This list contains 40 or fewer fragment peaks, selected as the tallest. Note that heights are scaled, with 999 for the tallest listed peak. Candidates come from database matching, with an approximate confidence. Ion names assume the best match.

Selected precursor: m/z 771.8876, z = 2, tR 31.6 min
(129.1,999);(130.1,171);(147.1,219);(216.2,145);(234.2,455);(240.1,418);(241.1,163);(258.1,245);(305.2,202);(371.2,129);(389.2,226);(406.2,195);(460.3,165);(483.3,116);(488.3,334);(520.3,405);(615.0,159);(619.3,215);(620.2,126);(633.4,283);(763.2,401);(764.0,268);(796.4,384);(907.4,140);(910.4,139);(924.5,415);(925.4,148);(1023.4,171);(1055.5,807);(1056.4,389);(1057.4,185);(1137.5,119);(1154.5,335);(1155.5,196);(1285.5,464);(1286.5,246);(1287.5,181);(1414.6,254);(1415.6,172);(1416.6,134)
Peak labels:
ion	m/z
y1 +K	147.1
y2 +S	234.2
y3 +A	305.2
y4 +T	406.2
y5 +N	520.3
y6 +I	633.4
y7 +Y	796.4
y8 +Q	924.5
y9 +M	1055.5
y10 +V	1154.5
y11 +M	1285.5
y12 +E	1414.6
b2 +KE	258.1
b3 +M	389.2
b4 +V	488.3
b5 +M	619.3
b7 +QY	910.4
b8 +I	1023.4
b9 +N	1137.5
y1-H2O	129.1
y2-H2O	216.2
y8-NH3	907.4
b2-H2O	240.1
b3-H2O	371.2
a4	460.3
p-H2O(2+)	763.2
y8 M+1	925.4
y9 M+1	1056.4
y10 M+1	1155.5
y11 M+1	1286.5
y12 M+1	1415.6
Peptide: KEMVMQYINTASK (secure, 99%)
Molecular formula: C66H111N17O21S2 | Monoisotopic mass: 1541.7582 Da | Error: +1.6 ppm | Intensity explained: 86% | Backbone bonds with an ion: 12 of 12 | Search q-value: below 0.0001 | From protein: Protein diaphanous homolog 3 (DIAPH3, Q9NSV4) | Protein positions: 152-164 | Protein's organism: Homo sapiens | Residues the ladder does not order: none

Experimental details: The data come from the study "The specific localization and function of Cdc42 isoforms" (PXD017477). The sample was prepared from Homo sapiens. Recorded for this sample: strain: HEK; material: cell lysate; extract: GFP-Trap immunoprecipitation, on-bead trypsin/LysC digest; time: 2 days after transfection. Enzymatic digestion was performed using trypsin. MS2 spectra: HCD, acquired on Orbitrap Fusion. The fragment scans are low resolution (about ±0.5 m/z).